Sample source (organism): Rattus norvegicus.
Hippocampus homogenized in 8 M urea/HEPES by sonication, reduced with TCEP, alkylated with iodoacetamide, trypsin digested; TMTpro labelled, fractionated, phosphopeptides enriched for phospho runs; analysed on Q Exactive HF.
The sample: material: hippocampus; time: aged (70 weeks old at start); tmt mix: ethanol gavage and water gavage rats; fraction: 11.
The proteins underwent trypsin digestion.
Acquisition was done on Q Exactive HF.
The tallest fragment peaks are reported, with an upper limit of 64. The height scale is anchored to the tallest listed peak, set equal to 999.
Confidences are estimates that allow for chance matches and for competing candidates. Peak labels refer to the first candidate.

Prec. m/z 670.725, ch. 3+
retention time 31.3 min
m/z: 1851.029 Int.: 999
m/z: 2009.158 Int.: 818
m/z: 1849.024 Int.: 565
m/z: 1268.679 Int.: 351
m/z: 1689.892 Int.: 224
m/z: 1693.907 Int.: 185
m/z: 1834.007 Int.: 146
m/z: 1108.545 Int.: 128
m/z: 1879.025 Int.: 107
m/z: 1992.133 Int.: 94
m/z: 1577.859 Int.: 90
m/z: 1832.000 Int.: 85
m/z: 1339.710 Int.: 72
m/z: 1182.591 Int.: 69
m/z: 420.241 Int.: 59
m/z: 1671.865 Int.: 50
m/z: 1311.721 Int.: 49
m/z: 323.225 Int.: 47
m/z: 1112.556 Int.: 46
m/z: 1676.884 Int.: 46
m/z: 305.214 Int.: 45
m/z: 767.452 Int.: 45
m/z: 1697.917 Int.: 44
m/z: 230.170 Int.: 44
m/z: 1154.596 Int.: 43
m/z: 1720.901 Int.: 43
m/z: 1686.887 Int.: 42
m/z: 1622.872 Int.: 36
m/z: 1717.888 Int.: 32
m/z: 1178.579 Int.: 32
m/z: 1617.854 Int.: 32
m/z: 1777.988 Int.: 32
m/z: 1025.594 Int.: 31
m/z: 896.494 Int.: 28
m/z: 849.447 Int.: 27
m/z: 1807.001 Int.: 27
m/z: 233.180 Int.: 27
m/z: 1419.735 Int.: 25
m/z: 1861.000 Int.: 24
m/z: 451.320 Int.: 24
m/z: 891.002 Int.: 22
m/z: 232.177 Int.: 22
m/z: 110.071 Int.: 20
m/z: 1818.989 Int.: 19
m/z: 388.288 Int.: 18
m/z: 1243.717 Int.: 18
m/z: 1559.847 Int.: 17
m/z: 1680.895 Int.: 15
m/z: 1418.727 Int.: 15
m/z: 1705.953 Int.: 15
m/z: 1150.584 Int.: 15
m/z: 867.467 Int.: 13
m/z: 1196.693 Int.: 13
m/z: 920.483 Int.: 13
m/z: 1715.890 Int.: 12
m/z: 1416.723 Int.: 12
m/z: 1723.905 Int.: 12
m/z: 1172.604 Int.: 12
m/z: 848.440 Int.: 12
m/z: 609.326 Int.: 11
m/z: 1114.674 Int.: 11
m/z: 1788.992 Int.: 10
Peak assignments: y1 = 451.32, y3 = 767.45, y4 = 896.49, y6 = 1172.60, b4 = 1114.67, b5 = 1243.72, b7 = 1559.85, y6-H2O = 1154.60, cleaved tag = 305.21
Candidate: (tmtpro)-TK(tmtpro)FEEC(cam)RK(tmtpro) (confidence 0.90)
Mods: a TMTpro tag on the N-terminus, a TMTpro tag on K2, carbamidomethylation on C6 and a TMTpro tag on K8; Molecular formula: C70[13C]21H151N17[15N]6O24S; Monoisotopic mass: 2009.1550 Da; Matched intensity: 5%; Bond coverage: 4 of 7; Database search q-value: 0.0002